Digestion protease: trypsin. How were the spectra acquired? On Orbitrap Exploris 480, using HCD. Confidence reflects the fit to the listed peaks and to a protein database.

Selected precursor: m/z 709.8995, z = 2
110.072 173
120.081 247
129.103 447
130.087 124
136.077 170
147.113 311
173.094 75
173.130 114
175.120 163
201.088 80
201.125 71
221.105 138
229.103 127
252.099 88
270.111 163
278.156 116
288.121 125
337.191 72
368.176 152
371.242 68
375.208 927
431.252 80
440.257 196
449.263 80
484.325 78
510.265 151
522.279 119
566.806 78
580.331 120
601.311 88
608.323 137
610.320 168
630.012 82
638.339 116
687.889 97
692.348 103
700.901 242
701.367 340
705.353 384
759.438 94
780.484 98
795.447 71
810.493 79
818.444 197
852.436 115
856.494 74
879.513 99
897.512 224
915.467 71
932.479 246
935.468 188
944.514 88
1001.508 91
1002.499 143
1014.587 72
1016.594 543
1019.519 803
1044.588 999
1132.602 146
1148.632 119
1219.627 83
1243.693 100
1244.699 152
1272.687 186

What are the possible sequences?
TLRLPQTSFPMK - confident

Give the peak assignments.
* 120.081 = imm. F
* 129.103 = y1-18
* 130.087 = y1-17
* 147.113 = y1
* 278.156 = y2
* 371.242 = b3
* 375.208 = y3
* 440.257 = b8-18(2+)
* 449.263 = b8(2+)
* 484.325 = b4
* 522.279 = y4
* 692.348 = y6-18
* 700.901 = prec-18(2+)
* 810.493 = b7
* 879.513 = b8-18
* 897.512 = b8
* 935.468 = y8
* 1016.594 = a9
* 1044.588 = b9
* 1272.687 = b11

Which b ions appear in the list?
b3, b4, b7, b8, b9 and b11.